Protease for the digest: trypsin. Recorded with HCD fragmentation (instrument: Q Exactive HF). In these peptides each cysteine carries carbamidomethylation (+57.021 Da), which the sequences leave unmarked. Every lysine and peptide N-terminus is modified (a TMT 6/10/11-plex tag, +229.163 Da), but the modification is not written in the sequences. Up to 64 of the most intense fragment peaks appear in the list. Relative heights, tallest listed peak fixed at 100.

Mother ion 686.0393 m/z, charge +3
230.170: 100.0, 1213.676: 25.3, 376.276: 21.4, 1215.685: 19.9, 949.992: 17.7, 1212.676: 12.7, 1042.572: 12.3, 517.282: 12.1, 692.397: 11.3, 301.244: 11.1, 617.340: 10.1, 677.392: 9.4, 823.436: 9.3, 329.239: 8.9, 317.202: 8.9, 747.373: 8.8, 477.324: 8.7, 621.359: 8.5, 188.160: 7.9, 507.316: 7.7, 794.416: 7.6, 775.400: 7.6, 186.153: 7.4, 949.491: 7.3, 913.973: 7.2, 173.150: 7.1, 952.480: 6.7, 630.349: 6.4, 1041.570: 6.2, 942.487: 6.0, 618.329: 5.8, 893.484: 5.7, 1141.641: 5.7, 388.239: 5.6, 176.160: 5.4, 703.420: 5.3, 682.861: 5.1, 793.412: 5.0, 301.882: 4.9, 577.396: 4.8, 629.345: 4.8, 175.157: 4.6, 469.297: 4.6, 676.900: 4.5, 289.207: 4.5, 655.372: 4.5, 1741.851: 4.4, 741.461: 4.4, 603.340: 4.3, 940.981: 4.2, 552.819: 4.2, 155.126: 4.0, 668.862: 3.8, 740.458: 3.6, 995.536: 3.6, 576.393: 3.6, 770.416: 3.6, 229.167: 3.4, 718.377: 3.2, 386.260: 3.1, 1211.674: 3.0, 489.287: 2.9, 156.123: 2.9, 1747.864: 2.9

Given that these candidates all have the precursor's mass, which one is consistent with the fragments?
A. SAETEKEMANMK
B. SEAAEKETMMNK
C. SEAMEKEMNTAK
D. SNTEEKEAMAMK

Option A.

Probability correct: 0.99
Peaks accounted for:
- y1 +K, 376.276
- y2 +M, 507.316
- y3 +N, 621.359
- y4 +A, 692.397
- y5 +M, 823.436
- y6 +E, 952.480
- y7 2+ +K, 655.372
- y9 2+ +TE, 770.416
- b1 +S, 317.202
- b2 +A, 388.239
- b3 +E, 517.282
- b4 +T, 618.329
- b5 +E, 747.373
- b6 2+ +K, 552.819
- b7 2+ +E, 617.340
- b8 2+ +M, 682.861
- b9 2+ +A, 718.377
- b10 2+ +N, 775.400
- a1, 289.207
- a3, 489.287
- whole tag, 230.170